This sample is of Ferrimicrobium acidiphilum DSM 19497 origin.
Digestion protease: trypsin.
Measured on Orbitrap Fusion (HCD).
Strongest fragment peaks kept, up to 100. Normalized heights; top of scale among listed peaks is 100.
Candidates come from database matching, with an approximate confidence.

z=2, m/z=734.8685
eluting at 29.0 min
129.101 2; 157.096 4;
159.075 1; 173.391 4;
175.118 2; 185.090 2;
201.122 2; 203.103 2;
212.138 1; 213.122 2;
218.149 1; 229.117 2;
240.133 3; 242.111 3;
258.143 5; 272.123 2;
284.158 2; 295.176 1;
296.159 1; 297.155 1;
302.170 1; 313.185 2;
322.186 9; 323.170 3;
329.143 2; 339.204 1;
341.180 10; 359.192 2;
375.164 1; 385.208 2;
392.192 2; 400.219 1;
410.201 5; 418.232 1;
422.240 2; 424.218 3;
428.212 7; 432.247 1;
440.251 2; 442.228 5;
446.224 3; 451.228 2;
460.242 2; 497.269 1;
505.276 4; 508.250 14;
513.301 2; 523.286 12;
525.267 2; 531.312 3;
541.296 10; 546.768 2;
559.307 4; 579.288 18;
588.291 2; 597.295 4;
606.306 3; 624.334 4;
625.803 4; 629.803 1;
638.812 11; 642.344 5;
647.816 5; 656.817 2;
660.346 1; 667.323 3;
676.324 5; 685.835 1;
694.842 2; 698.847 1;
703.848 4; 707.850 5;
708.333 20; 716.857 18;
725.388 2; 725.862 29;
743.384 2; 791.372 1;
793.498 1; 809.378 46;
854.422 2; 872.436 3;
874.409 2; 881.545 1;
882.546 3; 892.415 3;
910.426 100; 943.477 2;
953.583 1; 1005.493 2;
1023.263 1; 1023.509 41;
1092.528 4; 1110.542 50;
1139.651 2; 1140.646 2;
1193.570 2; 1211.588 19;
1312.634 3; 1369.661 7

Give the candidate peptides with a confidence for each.
VGTTSLTTEAGEFR
Reliability: 0.99

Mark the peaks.
| m/z | ion |
|---|---|
| 129.101 | a2 |
| 157.096 | b2 |
| 159.075 | int. GT |
| 175.118 | y1 |
| 185.090 | int. TT-H2O |
| 201.122 | int. SL |
| 203.103 | int. TT |
| 240.133 | b3-H2O |
| 258.143 | b3 |
| 284.158 | int. TSL-H2O |
| 302.170 | int. TSL |
| 322.186 | y2 |
| 341.180 | b4-H2O |
| 359.192 | b4 |
| 428.212 | b5-H2O |
| 446.224 | b5 |
| 451.228 | y3 |
| 508.250 | y4 |
| 531.312 | a6 |
| 541.296 | b6-H2O |
| 546.768 | y10-H2O^2 |
| 559.307 | b6 |
| 579.288 | y5 |
| 597.295 | y11-H2O^2 |
| 642.344 | b7-H2O |
| 647.816 | y12-H2O^2 |
| 656.817 | y12^2 |
| 676.324 | y13-H2O^2 |
| 708.333 | y6 |
| 725.862 | p-H2O^2 |
| 743.384 | b8-H2O |
| 791.372 | y7-H2O |
| 809.378 | y7 |
| 872.436 | b9-H2O |
| 892.415 | y8-H2O |
| 910.426 | y8 |
| 943.477 | b10-H2O |
| 1005.493 | y9-H2O |
| 1023.509 | y9 |
| 1092.528 | y10-H2O |
| 1110.542 | y10 |
| 1193.570 | y11-H2O |
| 1211.588 | y11 |
| 1312.634 | y12 |
| 1369.661 | y13 |

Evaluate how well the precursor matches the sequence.
The expected m/z is 734.8675, making the error +1.3 ppm.

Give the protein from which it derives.
Glutamate 5-kinase (proB, A0A0D8FYY1), residues 10 to 23.

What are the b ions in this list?
b2, b3, b4, b5 and b6.